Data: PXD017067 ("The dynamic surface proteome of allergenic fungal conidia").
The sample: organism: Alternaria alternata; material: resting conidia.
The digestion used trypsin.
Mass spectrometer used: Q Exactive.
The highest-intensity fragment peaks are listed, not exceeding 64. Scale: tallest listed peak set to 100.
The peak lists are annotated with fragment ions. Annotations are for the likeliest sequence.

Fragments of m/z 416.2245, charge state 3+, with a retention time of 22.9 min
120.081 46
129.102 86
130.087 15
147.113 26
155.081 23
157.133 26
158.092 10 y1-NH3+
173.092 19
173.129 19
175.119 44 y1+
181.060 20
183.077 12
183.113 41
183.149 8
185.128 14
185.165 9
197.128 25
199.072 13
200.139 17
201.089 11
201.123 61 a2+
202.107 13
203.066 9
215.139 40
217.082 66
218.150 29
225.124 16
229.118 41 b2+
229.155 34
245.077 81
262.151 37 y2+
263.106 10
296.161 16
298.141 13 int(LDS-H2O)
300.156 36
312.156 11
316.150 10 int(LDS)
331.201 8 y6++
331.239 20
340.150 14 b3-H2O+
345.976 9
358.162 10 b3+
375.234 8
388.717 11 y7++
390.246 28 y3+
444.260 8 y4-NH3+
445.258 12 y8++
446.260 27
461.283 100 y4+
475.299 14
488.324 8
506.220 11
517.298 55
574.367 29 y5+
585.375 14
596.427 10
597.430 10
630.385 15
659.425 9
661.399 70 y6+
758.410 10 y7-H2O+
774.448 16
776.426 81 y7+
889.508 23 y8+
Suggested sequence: LDELDSIAKSR
Confidence: 0.99
Mods: none; Elemental formula: C52H91N15O20; Error: -3.9 ppm; Share of listed intensity explained: 38%; Cleavages seen: 9 of 10; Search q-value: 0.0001; Precursor neutral mass: 1245.652 Da; Specificity: one end was not made by the enzyme; Order not shown by the fragments: L1-D2